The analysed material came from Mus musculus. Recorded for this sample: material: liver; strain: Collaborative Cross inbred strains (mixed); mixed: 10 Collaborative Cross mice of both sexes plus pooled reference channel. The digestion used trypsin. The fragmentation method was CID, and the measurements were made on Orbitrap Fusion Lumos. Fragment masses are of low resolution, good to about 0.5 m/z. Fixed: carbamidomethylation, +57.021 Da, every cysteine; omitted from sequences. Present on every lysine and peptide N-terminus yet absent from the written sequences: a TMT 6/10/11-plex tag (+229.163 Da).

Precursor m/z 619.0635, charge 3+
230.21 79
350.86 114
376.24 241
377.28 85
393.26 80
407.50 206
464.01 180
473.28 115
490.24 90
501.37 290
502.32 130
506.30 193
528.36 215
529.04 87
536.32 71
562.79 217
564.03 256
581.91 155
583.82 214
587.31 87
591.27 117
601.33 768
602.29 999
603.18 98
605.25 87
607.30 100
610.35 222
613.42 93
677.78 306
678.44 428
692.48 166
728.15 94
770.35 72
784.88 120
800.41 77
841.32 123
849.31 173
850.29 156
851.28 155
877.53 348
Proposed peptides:
1. KLLLEALDVNIR, probability 0.99
Molecular formula: C79[13C]8H153N19[15N]2O22; Theoretical neutral mass: 1854.1708 Da; Share of listed intensity explained: 28%; Bonds covered: 9 of 11; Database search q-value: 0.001; Observed mass: 1854.169 Da; Stretches of unproven order: L7-D8, V9-N10
Explained peaks: 350.86 is b2^2, 407.50 is b3^2, 464.01 is b4^2, 501.37 is y4, 502.32 is y4 isotope, 528.36 is b5^2, 564.03 is b6^2, 587.31 is b1, 613.42 is parent-H2O^3, 677.78 is b8^2, 784.88 is b10^2, 800.41 is y7, 841.32 is b11^2